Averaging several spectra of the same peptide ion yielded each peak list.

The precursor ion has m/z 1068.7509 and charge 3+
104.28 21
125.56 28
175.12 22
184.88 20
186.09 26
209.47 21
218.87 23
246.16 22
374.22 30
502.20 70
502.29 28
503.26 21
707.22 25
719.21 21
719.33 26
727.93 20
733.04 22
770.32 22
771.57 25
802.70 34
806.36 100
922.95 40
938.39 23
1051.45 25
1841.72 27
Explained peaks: 175.12 y(1)+ | 186.09 b(2)+ | 246.16 y(2)+ | 374.22 y(3)+ | 503.26 y(4)+ | 719.33 y(6)+ | 806.36 y(7)+ | 1051.45 y(9)+
First choice: NASNDGSEGMLGAGTGM(ox)DAN(deam)GGN(deam)GNMSSEEQAR, 0.45; alternatively NASN(deam)DGSEGMLGAGTGM(ox)DAN(deam)GGNGNMSSEEQAR, 0.15; alternatively NASN(deam)DGSEGM(ox)LGAGTGMDAN(deam)GGNGNMSSEEQAR, 0.10; alternatively NASN(deam)DGSEGMLGAGTGM(ox)DANGGN(deam)GNMSSEEQAR, 0.10
The doubt is over which residue is modified.

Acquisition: The sample originates from Escherichia coli. Ion dissociation was performed by HCD.